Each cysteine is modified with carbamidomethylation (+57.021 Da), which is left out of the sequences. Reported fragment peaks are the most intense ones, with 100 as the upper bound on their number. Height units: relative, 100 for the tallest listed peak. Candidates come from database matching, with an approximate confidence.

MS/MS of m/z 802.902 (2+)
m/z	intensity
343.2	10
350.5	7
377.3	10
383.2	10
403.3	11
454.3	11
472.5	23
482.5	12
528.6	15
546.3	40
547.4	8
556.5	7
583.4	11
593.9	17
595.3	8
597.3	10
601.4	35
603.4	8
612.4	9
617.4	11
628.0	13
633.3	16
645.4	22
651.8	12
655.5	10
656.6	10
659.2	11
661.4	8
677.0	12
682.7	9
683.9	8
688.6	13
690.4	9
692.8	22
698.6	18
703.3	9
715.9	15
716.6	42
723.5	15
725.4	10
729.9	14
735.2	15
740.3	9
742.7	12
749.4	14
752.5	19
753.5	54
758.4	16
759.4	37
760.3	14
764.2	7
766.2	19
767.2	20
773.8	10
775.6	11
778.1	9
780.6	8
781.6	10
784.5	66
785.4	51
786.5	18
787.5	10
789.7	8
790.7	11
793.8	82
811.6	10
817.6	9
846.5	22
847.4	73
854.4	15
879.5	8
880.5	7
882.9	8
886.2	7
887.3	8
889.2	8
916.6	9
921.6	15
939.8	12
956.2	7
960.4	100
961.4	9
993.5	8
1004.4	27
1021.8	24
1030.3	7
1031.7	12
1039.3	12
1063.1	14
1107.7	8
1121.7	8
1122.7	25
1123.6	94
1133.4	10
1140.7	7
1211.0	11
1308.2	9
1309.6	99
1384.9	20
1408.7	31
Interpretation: VPVWYIMDEFGSR[Label:13C(6)]
Probability correct: 99%
Modifications: a heavy SILAC label on R13
Elemental formula: C69[13C]6H107N17O20S
Cleavages seen: 9 of 12
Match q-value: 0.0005
Precursor neutral mass: 1603.789 Da
Peaks accounted for:
454.3: a(4)+ or y(4)-H2O+
482.5: b(4)+
601.4: y(5)+
617.4: a(5)+
645.4: b(5)+
655.5: y(10)++
716.6: y(6)+
753.5: y(12)++
758.4: b(6)+
793.8: precursor-H2O++
847.4: y(7)+
960.4: y(8)+
961.4: y(8)+ iso1
1004.4: b(8)+
1123.6: y(9)+
1133.4: b(9)+
1309.6: y(10)+
1408.7: y(11)+

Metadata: The sample under study is from Mus musculus. The sample: strain: TtT/GF; material: cultured cells; silac mix: vehicle (light) and TGFβ (heavy); fraction: fraction 4. Enzyme used for proteolysis: trypsin. These spectra were measured on LTQ Orbitrap. Fragment masses are of low resolution, good to about 0.5 m/z.